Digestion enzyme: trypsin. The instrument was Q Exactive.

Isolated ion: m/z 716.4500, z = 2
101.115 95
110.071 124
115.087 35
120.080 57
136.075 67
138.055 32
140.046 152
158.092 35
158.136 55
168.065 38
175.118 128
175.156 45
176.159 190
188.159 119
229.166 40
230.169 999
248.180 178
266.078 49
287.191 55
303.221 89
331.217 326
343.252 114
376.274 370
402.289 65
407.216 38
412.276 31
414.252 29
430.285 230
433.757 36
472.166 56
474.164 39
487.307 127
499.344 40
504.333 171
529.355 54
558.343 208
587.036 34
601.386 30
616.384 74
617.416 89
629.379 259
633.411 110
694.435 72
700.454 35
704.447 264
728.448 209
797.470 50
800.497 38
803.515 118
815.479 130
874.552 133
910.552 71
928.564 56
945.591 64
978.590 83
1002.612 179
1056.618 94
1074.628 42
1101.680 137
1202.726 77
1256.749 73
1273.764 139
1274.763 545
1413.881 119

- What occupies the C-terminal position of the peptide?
  The residue is lysine (K).

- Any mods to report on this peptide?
  Yes, the peptide bears a TMT 6/10/11-plex tag on the N-terminus and a TMT 6/10/11-plex tag on K10.

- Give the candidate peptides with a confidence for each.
  * (tmt)-TVGAAVSLQK(tmt), probability 99%

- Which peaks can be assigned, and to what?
  376.274 is y1+, 504.333 is y2+, 617.416 is y3+, 704.447 is y4+, 803.515 is y5+, 874.552 is y6+, 945.591 is y7+, 1002.612 is y8+, 1101.680 is y9+, 331.217 is b1+, 430.285 is b2+, 487.307 is b3+, 558.343 is b4+, 629.379 is b5+, 728.448 is b6+, 815.479 is b7+, 928.564 is b8+, 1056.618 is b9+, 412.276 is b2-H2O+, 797.470 is b7-H2O+, 910.552 is b8-H2O+, 303.221 is a1+, 402.289 is a2+, 601.386 is a5+, 700.454 is a6+, 230.169 is whole tag

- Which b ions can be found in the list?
  b1, b2, b3, b4, b5, b6, b7, b8 and b9.

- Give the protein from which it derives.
  DUF7789 domain-containing protein (NEMVEDRAFT_v1g236767, A7RYY2), residues 167 to 176.

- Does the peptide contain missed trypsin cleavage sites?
  It has none.

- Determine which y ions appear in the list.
  y1, y2, y3, y4, y5, y6, y7, y8 and y9.